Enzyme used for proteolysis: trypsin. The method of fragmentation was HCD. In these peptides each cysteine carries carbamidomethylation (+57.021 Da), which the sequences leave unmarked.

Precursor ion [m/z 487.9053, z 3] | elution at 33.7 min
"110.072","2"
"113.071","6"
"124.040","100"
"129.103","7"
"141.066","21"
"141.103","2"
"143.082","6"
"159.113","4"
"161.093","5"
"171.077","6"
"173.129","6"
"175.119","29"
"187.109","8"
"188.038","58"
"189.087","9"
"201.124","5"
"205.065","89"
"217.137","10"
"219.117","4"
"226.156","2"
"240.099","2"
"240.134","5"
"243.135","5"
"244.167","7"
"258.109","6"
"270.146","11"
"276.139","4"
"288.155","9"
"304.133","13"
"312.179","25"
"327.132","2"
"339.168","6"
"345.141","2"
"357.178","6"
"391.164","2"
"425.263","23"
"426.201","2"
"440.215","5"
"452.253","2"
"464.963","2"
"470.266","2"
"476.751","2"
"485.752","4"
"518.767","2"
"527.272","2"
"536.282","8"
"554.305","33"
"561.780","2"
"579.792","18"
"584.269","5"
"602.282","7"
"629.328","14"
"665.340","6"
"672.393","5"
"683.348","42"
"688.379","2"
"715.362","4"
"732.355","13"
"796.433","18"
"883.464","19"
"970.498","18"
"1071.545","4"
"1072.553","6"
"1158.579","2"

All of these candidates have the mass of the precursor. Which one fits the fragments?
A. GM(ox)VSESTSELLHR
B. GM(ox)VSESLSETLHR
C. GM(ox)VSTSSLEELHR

The answer is GM(ox)VSTSSLEELHR, option C.

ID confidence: 99%
Ion assignments:
205.065 → b2
683.348 → y5
554.305 → y4
175.119 → y1
312.179 → y2
425.263 → y3
141.066 → b2-CH4SO
883.464 → y7
579.792 → y10²⁺
796.433 → y6
970.498 → y8
629.328 → y11²⁺
304.133 → b3
270.146 → int(VST-H2O)
288.155 → int(VST)
189.087 → int(ST)
187.109 → int(VS)
536.282 → y9²⁺
602.282 → b7-CH4SO
171.077 → int(ST-H2O)
173.129 → int(SL-CO)
665.340 → y5-H2O
161.093 → int(ST-CO)
201.124 → int(SL)
240.134 → b3-CH4SO
243.135 → int(LE)
276.139 → a3
715.362 → b8-CH4SO
485.752 → y8²⁺
1071.545 → y9
159.113 → int(VS-CO)
391.164 → b4
527.272 → y9-H2O²⁺
110.072 → imm. H
1158.579 → y10
476.751 → y8-H2O²⁺